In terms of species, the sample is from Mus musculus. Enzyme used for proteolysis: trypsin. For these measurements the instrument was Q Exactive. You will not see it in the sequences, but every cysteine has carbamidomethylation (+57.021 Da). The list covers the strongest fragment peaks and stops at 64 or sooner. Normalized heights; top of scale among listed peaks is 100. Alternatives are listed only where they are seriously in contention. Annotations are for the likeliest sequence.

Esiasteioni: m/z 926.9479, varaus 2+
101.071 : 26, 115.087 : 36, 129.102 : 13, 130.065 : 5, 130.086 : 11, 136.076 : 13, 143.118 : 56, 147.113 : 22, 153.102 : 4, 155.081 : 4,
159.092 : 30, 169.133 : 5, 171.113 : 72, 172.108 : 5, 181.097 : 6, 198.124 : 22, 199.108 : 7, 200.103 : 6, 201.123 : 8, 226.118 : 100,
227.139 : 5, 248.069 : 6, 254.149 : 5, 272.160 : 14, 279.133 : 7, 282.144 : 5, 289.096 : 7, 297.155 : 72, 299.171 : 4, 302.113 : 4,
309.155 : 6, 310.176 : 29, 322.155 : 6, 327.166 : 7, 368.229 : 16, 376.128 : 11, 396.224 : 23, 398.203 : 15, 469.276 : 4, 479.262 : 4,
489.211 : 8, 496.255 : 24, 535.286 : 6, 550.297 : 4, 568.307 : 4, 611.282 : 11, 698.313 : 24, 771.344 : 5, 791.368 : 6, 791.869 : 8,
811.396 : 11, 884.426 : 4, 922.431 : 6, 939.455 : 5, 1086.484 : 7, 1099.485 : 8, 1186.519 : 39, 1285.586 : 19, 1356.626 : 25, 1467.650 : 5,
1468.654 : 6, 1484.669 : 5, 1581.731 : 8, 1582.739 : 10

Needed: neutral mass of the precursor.
The value is 1851.881 Da, the product of (m/z − 1.00728) and 2.

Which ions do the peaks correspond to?
147.113 -> y1; 310.176 -> y2; 496.255 -> y3; 611.282 -> y4; 698.313 -> y5; 811.396 -> y6; 939.455 -> y7; 1099.485 -> y8; 1186.519 -> y9; 1285.586 -> y10; 1356.626 -> y11; 1484.669 -> y12; 1581.731 -> y13; 791.368 -> y13++; 171.113 -> b2; 272.160 -> b3; 568.307 -> b6; 129.102 -> y1-H2O; 130.086 -> y1-NH3; 922.431 -> y7-NH3; 1467.650 -> y12-NH3; 153.102 -> b2-H2O; 254.149 -> b3-H2O; 479.262 -> b5-H2O; 550.297 -> b6-H2O; 143.118 -> a2; 172.108 -> internal QA-CO; 181.097 -> internal TP-H2O; 198.124 -> internal PQ-CO; 199.108 -> internal TP; 200.103 -> internal QA; 201.123 -> internal VT; 226.118 -> internal PQ; 248.069 -> internal SC; 289.096 -> internal CQ; 297.155 -> internal PQA; 299.171 -> internal QAV; 302.113 -> internal DW; 309.155 -> internal TPQ-H2O; 327.166 -> internal TPQ; 376.128 -> internal SCQ; 396.224 -> internal PQAV; 398.203 -> internal TPQA; 489.211 -> internal SCQL; 101.071 -> Q immonium; 136.076 -> Y immonium; 159.092 -> W immonium; 791.869 -> y13++ isotope; 1468.654 -> y12-NH3 isotope; 1582.739 -> y13 isotope

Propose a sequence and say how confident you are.
AVTPQAVSCQLSDWYK - firm

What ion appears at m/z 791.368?
m/z 791.368, ion y13++, the last 13 residues (PQAVSCQLSDWYK), charge 2+.

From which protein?
Complement component C8 alpha chain (C8a, Q8K182), residues 31 to 46; it is shared, with other genes numbering 1.

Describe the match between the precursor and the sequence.
The deviation from the calculated m/z of 926.9485 is -0.7 ppm.